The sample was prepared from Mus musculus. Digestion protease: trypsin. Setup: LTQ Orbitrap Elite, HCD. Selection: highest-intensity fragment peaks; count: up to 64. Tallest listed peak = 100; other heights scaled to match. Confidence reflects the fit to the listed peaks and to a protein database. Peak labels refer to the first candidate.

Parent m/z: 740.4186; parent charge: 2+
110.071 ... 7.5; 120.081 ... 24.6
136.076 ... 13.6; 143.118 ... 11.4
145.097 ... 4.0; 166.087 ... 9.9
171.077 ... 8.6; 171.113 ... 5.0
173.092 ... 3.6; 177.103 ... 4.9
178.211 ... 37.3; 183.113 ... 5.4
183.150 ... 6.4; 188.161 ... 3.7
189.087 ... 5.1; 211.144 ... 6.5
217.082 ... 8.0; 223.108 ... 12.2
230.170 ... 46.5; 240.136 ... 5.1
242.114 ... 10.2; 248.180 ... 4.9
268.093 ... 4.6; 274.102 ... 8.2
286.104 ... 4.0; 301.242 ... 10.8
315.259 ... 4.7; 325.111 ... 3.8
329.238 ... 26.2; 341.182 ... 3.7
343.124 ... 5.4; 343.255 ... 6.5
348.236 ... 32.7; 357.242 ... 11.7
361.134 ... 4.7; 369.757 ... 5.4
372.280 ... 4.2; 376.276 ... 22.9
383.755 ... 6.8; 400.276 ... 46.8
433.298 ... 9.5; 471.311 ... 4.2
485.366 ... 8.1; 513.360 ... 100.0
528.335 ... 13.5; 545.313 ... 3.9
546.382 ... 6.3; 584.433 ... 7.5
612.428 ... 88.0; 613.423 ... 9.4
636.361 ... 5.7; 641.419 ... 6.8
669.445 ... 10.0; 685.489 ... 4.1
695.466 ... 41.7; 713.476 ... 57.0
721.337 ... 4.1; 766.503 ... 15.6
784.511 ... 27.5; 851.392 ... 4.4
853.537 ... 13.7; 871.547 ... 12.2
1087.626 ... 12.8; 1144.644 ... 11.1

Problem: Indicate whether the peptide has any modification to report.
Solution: Yes, modified as follows: a TMT 6/10/11-plex tag on the N-terminus.

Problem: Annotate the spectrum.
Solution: [(120.081, "F immonium"), (143.118, "int. GI-CO"), (145.097, "int. TA-CO"), (166.087, "y1+"), (171.077, "int. ST-H2O"), (171.113, "int. GI"), (173.092, "int. TA"), (189.087, "int. ST"), (217.082, "int. TD"), (223.108, "y2+"), (230.170, "cleaved tag"), (274.102, "int. TDG"), (301.242, "a1+"), (329.238, "b1+"), (361.134, "int. STDG"), (372.280, "a2+"), (400.276, "b2+"), (485.366, "a3+"), (513.360, "b3+"), (584.433, "a4+"), (612.428, "b4+"), (695.466, "b5-H2O+"), (713.476, "b5+"), (766.503, "b6-H2O+"), (784.511, "b6+"), (853.537, "b7-H2O+"), (871.547, "b7+"), (1087.626, "b9+"), (1144.644, "b10+")]

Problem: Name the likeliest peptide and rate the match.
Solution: (tmt)-VALVTASTDGIGF - 99%